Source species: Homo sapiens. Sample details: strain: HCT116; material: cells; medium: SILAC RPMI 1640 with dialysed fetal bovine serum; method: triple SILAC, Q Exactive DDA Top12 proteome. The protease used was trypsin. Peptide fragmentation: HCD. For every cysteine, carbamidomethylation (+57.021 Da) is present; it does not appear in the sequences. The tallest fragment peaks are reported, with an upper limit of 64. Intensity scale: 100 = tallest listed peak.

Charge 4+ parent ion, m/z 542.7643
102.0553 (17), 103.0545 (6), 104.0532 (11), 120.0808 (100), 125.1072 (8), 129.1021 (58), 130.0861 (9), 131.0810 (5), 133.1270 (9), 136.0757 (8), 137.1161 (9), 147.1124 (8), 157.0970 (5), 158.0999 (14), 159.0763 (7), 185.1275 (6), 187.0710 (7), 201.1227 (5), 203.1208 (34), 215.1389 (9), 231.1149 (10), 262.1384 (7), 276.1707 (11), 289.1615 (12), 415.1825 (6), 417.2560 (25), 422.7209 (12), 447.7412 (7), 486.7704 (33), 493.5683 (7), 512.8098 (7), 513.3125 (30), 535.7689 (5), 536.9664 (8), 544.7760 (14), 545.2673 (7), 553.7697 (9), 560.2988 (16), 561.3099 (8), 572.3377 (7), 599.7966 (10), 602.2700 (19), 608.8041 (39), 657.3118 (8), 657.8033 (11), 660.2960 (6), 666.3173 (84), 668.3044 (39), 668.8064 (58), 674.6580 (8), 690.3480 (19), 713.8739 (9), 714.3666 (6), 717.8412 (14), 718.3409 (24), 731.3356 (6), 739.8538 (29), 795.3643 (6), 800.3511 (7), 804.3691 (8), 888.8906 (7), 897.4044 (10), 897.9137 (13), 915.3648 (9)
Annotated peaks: 102.0553 [immonium E] | 120.0808 [immonium F] | 129.1021 [y1-H2O] | 130.0861 [y1-NH3] | 147.1124 [y1] | 157.0970 [int(VG)] | 159.0763 [int(GE-CO)] | 187.0710 [int(GE)] | 276.1707 [b2] | 415.1825 [int(VGEE)] | 417.2560 [y3] | 486.7704 [y8++] | 493.5683 [y12+++] | 535.7689 [y9-NH3++] | 561.3099 [b5] | 599.7966 [y10-H2O++] | 608.8041 [y10++] | 657.3118 [y11-H2O++] | 657.8033 [y11-NH3++] | 666.3173 [y11++] | 690.3480 [b6] | 731.3356 [y12-NH3++] | 739.8538 [y12++] | 795.3643 [y13-H2O++] | 804.3691 [y13++] | 888.8906 [y15-NH3++] | 897.4044 [y15++] | 897.9137 [y15++ M+1]
Ranking:
1. FKVGEEFDEDNRGLDNRK, probability 99%
Molecular formula: C92H142N28O33
Source protein: Retinoid-binding protein 7 (RBP7, Q96R05)
Organism: Homo sapiens
Measured neutral mass: 2167.028 Da
Residues whose order the peaks leave open: F1-K2, G4-E5, E9-D10, N11-D15, N16-R17